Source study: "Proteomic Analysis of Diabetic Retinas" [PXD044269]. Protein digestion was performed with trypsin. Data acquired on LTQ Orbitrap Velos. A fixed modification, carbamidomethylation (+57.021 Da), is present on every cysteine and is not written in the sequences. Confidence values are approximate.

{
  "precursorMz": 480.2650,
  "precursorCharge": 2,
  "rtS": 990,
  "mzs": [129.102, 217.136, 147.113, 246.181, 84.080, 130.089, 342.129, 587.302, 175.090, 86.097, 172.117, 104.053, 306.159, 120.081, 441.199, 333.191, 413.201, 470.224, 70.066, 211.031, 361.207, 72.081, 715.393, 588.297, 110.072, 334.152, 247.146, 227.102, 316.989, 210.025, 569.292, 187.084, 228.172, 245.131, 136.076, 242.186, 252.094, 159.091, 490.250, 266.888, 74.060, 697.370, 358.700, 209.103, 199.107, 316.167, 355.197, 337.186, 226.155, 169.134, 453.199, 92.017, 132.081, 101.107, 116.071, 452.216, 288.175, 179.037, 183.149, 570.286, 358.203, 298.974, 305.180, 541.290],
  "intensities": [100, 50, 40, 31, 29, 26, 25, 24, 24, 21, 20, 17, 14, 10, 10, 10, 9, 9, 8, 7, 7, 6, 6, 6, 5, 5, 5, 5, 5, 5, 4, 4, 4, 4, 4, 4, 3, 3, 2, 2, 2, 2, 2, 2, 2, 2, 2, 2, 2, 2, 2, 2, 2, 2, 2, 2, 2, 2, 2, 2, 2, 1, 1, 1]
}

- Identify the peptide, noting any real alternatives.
  MIKPEDVK 99%

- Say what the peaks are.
  * 70.066 = P immonium
* 72.081 = V immonium
* 84.080 = K-NH3 immonium
* 86.097 = L/I immonium
* 101.107 = K immonium
* 104.053 = M immonium
* 129.102 = y_1-H2O
* 147.113 = y_1
* 199.107 = internal PE-CO
* 217.136 = a_2
* 226.155 = internal KP
* 227.102 = internal PE
* 228.172 = y_2-H2O
* 242.186 = internal IK
* 245.131 = b_2
* 246.181 = y_2
* 337.186 = internal KPE-H2O
* 342.129 = internal PED
* 355.197 = internal KPE
* 358.203 = y_6++
* 361.207 = y_3
* 441.199 = internal PEDV
* 470.224 = internal KPED
* 490.250 = y_4
* 569.292 = y_5-H2O
* 587.302 = y_5
* 715.393 = y_6

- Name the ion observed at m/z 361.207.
  m/z 361.207 corresponds to y_3, i.e. the last 3 residues (DVK), charge 1+.